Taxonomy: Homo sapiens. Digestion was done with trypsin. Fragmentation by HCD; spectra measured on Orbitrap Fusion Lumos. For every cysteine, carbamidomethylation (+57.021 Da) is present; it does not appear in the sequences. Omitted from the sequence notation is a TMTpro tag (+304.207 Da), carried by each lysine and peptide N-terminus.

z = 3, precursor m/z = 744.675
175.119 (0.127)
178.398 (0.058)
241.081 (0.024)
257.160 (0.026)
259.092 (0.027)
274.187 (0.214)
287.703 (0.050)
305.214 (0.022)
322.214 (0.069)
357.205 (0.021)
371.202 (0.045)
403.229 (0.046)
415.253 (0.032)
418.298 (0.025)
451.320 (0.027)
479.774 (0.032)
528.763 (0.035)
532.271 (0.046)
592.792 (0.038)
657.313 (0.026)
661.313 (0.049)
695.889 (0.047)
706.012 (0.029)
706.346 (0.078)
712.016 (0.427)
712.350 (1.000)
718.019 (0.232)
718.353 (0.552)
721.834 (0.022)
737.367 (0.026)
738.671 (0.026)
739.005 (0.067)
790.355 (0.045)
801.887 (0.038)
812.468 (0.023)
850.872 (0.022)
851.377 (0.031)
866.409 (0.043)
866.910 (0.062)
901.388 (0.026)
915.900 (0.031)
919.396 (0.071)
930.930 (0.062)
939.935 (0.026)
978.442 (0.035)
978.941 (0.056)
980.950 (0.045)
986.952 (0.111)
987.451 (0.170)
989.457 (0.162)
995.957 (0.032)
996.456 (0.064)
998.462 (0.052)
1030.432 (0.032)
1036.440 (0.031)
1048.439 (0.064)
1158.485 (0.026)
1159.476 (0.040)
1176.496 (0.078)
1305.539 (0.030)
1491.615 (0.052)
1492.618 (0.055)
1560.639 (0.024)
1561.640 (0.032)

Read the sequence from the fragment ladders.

The precursor's neutral mass is 2231.003 Da, given m/z 744.675 and charge 3+.

y ions read from the C-terminal end; the starting point is water plus a proton (19.018):
y1 175.119: +156.101 = R
y2 274.187: +99.068 = V
y3 403.229: +129.042 = E
y4 532.271: +129.042 = E
y5 661.313: +129.042 = E
y6 790.355: +129.042 = E
y7 919.396: +129.041 = E
y8 1048.439: +129.043 = E
y9 1176.496: +128.057 = Q
y10 1305.539: +129.043 = E
y11 1491.615: +186.076 = W
Spacing between the final y ion and MH+: 740.40 = an unresolved gap

Sequence with mass gaps: [740.40 Da]WEQEEEEEEVR.

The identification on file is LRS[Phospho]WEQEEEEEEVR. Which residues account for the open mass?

740.40 = [TMTpro]-LRS[Phospho] (calculated 740.391)
Peptide mass: 2231.007 Da (calculated).

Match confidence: 99%
Fragment ions:
| m/z | ion |
|---|---|
| 712.350 | prec-H3PO4(3+)+i |
| 712.016 | prec-H3PO4(3+) |
| 274.187 | y2 |
| 175.119 | y1 |
| 1176.496 | y9 |
| 919.396 | y7 |
| 322.214 | b3-H3PO4(2+) |
| 739.005 | prec-NH3(3+) |
| 1048.439 | y8 |
| 930.930 | b12-H3PO4(2+) |
| 866.910 | b11-H3PO4(2+)+i |
| 1492.618 | y11+i |
| 1491.615 | y11 |
| 287.703 | b2(2+) |
| 661.313 | y5 |
| 403.229 | y3 |
| 532.271 | y4 |
| 790.355 | y6 |
| 371.202 | b3(2+) |
| 866.409 | b11-H3PO4(2+) |
| 1159.476 | y9-NH3 |
| 801.887 | b10-H3PO4(2+) |
| 592.792 | b6(2+) |
| 528.763 | b5(2+) |
| 1561.640 | y12-H3PO4+i |
| 1030.432 | y8-H2O |
| 415.253 | b4-H3PO4(2+) |
| 479.774 | b5-H3PO4(2+) |
| 851.377 | b10(2+)+i |
| 1305.539 | y10 |
| 657.313 | b7(2+) |
| 737.367 | b9-H3PO4(2+) |
| 1158.485 | y9-H2O |
| 901.388 | y7-H2O |
| 738.671 | prec-H2O(3+) |
| 257.160 | y2-NH3 |
| 418.298 | b1 |
| 1560.639 | y12-H3PO4 |
| 721.834 | b8(2+) |
| 305.214 | cleaved tag |
| 850.872 | b10(2+) |